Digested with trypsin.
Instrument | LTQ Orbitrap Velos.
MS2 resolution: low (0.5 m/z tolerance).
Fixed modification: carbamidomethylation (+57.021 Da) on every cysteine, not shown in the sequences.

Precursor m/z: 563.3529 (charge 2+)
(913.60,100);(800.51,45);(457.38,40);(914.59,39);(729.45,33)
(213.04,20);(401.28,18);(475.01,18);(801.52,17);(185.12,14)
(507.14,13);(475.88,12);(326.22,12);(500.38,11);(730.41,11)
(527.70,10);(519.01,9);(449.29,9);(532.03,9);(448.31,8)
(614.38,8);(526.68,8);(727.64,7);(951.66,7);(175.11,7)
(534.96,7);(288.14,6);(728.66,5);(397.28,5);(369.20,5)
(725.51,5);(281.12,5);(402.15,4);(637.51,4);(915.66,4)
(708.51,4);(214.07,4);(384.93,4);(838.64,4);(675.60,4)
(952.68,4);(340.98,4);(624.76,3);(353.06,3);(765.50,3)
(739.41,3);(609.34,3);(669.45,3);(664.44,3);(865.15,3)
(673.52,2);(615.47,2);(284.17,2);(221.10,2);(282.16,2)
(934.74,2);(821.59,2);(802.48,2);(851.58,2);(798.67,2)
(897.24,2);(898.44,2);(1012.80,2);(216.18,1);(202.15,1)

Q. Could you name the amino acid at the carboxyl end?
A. The residue is arginine (R).

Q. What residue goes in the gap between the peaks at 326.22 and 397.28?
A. A difference of 71.06 is observed; it matches alanine (A), residue mass 71.04.

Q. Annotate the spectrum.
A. 175.11 [y1], 185.12 [a2], 213.04 [b2], 288.14 [y2], 326.22 [b3], 369.20 [a4], 397.28 [b4], 401.28 [y3], 402.15 [y3 iso1], 448.31 [y8-H2O^2], 457.38 [y8^2], 500.38 [y4], 507.14 [y9^2], 609.34 [b6-NH3], 614.38 [y5], 615.47 [y5 iso1], 725.51 [b7], 729.45 [y6], 730.41 [y6 iso1], 800.51 [y7], 801.52 [y7 iso1], 838.64 [b8], 913.60 [y8], 914.59 [y8 iso1], 951.66 [b9], 952.68 [b9 iso1]

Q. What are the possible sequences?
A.
- IVLADNVIIR	confident

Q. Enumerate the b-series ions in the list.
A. b2, b3, b4, b7, b8 and b9.

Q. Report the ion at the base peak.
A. It is y8 at m/z 913.60: the last 8 residues (LADNVIIR), charge 1+.

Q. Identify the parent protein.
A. Translation initiation factor eIF2B subunit delta (POPTR_012G059300, B9I2P5, Populus trichocarpa), residues 444 to 453; it is shared, with other genes numbering 1.

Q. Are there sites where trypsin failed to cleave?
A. Missed cleavages: none.